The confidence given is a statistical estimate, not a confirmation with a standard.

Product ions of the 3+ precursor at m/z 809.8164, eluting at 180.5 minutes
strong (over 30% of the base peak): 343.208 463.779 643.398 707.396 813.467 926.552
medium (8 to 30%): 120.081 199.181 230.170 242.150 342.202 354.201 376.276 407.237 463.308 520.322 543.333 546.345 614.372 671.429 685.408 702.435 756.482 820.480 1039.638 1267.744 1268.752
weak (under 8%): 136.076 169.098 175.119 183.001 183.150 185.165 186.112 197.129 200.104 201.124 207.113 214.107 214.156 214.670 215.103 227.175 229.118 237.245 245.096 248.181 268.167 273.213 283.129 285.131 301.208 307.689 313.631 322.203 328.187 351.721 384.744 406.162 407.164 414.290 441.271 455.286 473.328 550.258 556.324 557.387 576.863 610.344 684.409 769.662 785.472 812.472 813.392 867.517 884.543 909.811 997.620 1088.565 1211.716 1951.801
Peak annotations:
m/z 376.28: y1 +K[+229.1629]
m/z 463.31: y2 +S
m/z 610.34: y3 +M[+15.9949]
m/z 707.40: y4 +P
m/z 354.20: y4^2
m/z 820.48: y5 +L
m/z 301.21: b1 +[+229.1629]-A
m/z 414.29: b2 +L
m/z 543.33: b3 +E
m/z 614.37: b4 +A
m/z 685.41: b5 +A
m/z 813.47: b6 +Q
m/z 926.55: b7 +I
m/z 1039.64: b8 +I
m/z 1267.74: b10 +ID
m/z 546.35: y3-CH4SO
m/z 643.40: y4-CH4SO
m/z 322.20: y4-CH4SO^2
m/z 756.48: y5-CH4SO
m/z 884.54: y6-CH4SO
m/z 997.62: y7-CH4SO
m/z 1211.72: y9-CH4SO
m/z 273.21: a1
m/z 785.47: a6
m/z 199.18: II-CO internal
m/z 200.10: AQ internal
m/z 201.12: ID-CO internal
m/z 214.16: QI-CO internal
m/z 215.10: DV internal
m/z 227.18: II internal
m/z 229.12: ID internal
m/z 242.15: QI internal
m/z 245.10: PM[+15.9949] internal
m/z 328.19: IDV internal
m/z 342.20: IID internal
m/z 441.27: IIDV internal
m/z 455.29: IIID internal
m/z 230.17: cleaved tag
m/z 1268.75: b10 M+1
Candidates: {"[+229.1629]-ALEAAQIIIDVLQLPM[+15.9949]SK[+229.1629]": 0.99}
Share of listed intensity explained: 74%
Bond coverage: 14 of 17
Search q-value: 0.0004
Residues whose order the peaks leave open: I9-D10, V11-Q13

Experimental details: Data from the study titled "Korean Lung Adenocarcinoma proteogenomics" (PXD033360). Organism(s): Homo sapiens. Sample conditions: material: lung tissue; clinical group: never-smoker lung adenocarcinoma without EGFR or ALK alteration; extract: tryptic peptides, high-pH reversed-phase fraction, global proteome; fraction: 6. Enzymatic digestion was performed using trypsin. Which instrument and fragmentation? Q Exactive and HCD.